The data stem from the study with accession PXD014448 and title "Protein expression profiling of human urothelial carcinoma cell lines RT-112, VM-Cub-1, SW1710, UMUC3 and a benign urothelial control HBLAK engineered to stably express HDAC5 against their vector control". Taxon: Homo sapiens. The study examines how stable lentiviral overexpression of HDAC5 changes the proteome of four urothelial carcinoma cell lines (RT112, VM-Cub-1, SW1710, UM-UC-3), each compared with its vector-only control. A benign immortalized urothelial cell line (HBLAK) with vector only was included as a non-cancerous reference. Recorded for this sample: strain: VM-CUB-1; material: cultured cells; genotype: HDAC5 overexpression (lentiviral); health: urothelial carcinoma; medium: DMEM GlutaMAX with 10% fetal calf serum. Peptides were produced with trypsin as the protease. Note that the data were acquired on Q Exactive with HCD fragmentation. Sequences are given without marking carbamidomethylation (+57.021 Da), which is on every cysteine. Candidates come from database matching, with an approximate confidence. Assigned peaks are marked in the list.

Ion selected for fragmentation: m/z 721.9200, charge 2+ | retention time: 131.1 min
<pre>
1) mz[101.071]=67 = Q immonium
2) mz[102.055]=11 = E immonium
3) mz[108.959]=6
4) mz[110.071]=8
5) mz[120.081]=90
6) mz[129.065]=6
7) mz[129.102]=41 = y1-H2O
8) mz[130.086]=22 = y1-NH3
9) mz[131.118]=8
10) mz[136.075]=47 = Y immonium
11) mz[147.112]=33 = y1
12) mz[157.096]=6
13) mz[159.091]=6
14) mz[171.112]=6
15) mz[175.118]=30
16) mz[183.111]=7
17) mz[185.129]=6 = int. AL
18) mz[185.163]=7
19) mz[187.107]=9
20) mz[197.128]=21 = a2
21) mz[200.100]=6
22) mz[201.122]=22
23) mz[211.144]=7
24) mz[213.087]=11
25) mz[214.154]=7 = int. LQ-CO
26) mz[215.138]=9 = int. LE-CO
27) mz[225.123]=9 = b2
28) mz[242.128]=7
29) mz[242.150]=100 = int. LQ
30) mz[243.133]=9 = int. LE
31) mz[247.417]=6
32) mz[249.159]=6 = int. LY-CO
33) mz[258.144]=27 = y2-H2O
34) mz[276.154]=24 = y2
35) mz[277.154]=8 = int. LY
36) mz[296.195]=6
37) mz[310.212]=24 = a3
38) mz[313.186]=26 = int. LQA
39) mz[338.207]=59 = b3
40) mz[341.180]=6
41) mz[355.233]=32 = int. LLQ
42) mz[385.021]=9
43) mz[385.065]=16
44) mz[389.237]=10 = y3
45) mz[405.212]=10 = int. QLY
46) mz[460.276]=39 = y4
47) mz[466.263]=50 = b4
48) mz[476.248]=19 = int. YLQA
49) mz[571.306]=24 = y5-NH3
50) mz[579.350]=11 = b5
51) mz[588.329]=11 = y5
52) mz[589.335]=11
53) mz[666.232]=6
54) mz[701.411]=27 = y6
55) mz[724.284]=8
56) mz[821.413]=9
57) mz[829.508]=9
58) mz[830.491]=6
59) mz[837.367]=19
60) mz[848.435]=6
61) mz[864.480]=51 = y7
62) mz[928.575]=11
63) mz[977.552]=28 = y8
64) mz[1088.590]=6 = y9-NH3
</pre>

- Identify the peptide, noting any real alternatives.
  (pyro)-QLLQLYLQALEK
Probability correct: 99%

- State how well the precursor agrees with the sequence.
  Calc. m/z 721.9163, error +5.1 ppm.

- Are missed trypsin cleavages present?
  None.